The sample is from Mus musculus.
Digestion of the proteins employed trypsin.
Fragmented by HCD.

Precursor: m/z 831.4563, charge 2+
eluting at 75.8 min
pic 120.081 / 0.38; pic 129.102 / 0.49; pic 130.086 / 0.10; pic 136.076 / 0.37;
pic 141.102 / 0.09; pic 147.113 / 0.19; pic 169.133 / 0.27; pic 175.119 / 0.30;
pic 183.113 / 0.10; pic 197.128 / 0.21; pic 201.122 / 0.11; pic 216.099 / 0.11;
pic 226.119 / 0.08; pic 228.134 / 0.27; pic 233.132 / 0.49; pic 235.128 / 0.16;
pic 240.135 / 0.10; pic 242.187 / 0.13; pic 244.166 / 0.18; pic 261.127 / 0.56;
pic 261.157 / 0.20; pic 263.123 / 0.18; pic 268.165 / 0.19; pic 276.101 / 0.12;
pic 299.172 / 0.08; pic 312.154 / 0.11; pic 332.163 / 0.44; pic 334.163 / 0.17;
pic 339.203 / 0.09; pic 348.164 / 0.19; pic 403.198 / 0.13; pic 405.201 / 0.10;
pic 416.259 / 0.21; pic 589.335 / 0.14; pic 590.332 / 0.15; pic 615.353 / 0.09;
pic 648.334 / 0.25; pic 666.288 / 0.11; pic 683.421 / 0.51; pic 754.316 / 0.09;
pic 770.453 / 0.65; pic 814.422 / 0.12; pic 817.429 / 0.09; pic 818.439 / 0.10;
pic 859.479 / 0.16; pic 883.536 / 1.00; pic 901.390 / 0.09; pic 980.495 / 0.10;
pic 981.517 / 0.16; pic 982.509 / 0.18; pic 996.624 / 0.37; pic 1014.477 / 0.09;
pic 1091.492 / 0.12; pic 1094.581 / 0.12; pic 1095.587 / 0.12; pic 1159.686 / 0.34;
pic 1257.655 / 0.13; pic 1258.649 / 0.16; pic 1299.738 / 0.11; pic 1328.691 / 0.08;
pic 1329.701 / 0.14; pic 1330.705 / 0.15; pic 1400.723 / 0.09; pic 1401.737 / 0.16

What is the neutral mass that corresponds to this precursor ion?
With 1.00728 as the proton mass, (m/z − 1.00728) × 2 = 1660.898 Da.

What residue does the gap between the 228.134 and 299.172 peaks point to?
They sit 71.038 apart, and that matches alanine (A) (residue mass 71.037).

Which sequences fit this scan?
INAGM[Oxidation]YILSPAVLQR
Certainty: 99%
Lower-ranked matches: n/a

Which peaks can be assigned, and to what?
175.12 → y1
416.26 → y3
683.42 → y6
770.45 → y7
883.54 → y8
996.62 → y9
1159.69 → y10
228.13 → b2
299.17 → b3
666.29 → b6
1299.74 → y12-CH4SO
268.17 → internal PAV
276.10 → internal AGM[Oxidation]
136.08 → immonium Y

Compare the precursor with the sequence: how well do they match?
Calculation gives m/z 831.4558, hence an error of +0.6 ppm.

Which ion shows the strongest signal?
m/z 883.536 represents y8, namely the last 8 residues (LSPAVLQR), charge 1+.

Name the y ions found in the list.
y1, y3, y6, y7, y8, y9 and y10.